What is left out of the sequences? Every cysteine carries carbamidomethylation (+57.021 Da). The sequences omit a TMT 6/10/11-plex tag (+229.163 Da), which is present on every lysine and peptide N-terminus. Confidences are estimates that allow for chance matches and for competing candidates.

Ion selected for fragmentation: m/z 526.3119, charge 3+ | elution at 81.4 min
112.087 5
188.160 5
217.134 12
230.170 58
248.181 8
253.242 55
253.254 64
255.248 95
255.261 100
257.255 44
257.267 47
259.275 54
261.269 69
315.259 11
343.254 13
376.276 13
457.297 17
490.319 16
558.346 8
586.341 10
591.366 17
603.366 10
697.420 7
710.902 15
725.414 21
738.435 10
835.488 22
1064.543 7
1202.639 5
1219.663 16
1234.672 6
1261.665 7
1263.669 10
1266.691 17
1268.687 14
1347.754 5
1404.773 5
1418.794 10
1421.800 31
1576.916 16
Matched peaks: [(376.276, "y1"), (490.319, "y2"), (591.366, "y3"), (738.435, "y4"), (835.488, "y5"), (1234.672, "y8"), (343.254, "b1"), (457.297, "b2"), (586.341, "b3"), (725.414, "b4-NH3"), (315.259, "a1"), (558.346, "a3"), (1576.916, "precursor"), (112.087, "immonium R-NH3"), (230.170, "intact tag")]
Peptide candidates:
- INERPFTNK (very high)
Modified residues: only the fixed ones; Calculated monoisotopic mass: 1575.9139 Da; Matched intensity: 26%; Bond coverage: 8 of 8; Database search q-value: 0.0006; Protein match: ZP domain-containing protein (MGAL_10B052630, A0A8B6FDI6); Observed mass: 1575.914 Da

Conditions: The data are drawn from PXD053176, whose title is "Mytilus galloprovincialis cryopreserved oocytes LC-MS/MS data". The analysed material came from Mytilus galloprovincialis. Recorded for this sample: material: oocytes; multiplexed conditions: seawater control, DMSO 1.5 M, ethylene glycol 1.5 M, each cryoprotectant with flash freezing or monitored slow freezing; fraction: 6. Peptides were produced with trypsin as the protease. Measured on LTQ Orbitrap Elite.